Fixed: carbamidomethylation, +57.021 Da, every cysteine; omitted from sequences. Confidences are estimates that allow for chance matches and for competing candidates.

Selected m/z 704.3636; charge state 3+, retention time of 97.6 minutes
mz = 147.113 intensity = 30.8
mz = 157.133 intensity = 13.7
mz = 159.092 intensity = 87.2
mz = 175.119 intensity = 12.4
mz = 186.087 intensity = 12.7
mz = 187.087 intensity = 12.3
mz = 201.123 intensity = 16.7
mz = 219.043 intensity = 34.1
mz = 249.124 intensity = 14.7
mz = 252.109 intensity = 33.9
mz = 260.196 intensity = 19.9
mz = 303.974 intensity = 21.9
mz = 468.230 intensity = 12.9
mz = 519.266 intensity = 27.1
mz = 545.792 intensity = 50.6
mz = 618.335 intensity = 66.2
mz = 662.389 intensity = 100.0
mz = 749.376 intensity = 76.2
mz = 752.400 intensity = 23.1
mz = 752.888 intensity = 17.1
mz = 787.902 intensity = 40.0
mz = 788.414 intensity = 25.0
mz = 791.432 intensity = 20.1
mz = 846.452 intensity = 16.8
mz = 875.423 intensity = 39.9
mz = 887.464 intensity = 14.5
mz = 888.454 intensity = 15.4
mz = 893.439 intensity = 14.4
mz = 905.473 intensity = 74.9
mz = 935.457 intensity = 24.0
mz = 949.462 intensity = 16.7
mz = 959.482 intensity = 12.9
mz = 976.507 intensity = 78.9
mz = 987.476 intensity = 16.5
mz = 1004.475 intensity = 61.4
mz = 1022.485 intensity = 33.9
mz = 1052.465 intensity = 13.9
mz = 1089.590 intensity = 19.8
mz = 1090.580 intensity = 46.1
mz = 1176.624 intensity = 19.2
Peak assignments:
y1	147.113
imm W	159.092
internal AN	186.087
internal SL	201.123
b2	252.109
y2	260.196
b8^2	468.230
b5	519.266
b6	618.335
y6	662.389
b7	749.376
y14-H2O^2	787.902
y7	791.432
y8-H2O	887.464
y8	905.473
b8	935.457
y9-NH3	959.482
y9	976.507
b9-H2O	1004.475
b9	1022.485
y10	1089.590
y11	1176.624
Candidate peptides:
1) NHPAVVMWSLANEPASFLK (confident, 99%)
Elemental formula: C97H147N25O26S | Explained intensity: 69% | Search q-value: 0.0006 | Measured neutral mass: 2110.069 Da

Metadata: Biological source: Bos taurus. The sample: material: testes parenchyma. Enzyme used for proteolysis: trypsin. Measured on Q Exactive (HCD).